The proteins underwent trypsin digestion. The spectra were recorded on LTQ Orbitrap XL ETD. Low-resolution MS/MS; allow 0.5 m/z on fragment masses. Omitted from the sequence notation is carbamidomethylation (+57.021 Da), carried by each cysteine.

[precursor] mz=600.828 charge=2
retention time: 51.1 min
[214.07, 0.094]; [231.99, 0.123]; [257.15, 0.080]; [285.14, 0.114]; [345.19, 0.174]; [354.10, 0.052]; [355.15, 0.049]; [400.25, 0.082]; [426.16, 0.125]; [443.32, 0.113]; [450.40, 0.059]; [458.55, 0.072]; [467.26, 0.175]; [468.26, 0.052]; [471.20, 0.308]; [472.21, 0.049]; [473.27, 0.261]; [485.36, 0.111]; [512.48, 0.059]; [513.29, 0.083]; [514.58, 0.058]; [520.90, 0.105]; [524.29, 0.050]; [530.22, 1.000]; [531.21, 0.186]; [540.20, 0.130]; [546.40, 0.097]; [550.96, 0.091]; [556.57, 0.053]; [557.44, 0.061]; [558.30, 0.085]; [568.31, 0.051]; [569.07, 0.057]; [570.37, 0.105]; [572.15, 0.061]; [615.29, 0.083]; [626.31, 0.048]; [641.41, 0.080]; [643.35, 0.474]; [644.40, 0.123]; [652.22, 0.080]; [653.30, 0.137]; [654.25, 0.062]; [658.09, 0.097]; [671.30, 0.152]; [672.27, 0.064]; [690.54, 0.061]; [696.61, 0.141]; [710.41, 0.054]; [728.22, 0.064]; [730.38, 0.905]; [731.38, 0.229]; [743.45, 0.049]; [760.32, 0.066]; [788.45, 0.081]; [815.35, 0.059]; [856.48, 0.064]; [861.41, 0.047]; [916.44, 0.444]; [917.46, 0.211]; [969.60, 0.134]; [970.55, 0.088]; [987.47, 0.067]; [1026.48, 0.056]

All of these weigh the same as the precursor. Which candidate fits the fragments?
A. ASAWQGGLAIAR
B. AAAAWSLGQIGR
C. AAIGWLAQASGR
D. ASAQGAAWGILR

It is B, AAAAWSLGQIGR.

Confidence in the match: 99%
Peaks accounted for: b3 (214.07), y2 (231.99), a4 (257.15), b4 (285.14), y3 (345.19), b5 (471.20), b5 isotope (472.21), y4 (473.27), y5-NH3 (513.29), y5 (530.22), y5 isotope (531.21), b6-H2O (540.20), b6 (558.30), y6-NH3 (626.31), y6 (643.35), y6 isotope (644.40), b7-H2O (653.30), b7-H2O isotope (654.25), b7 (671.30), b7 isotope (672.27), b8-H2O (710.41), b8 (728.22), y7 (730.38), y7 isotope (731.38), b9 (856.48), y8 (916.44), y8 isotope (917.46), y9 (987.47), b11 (1026.48)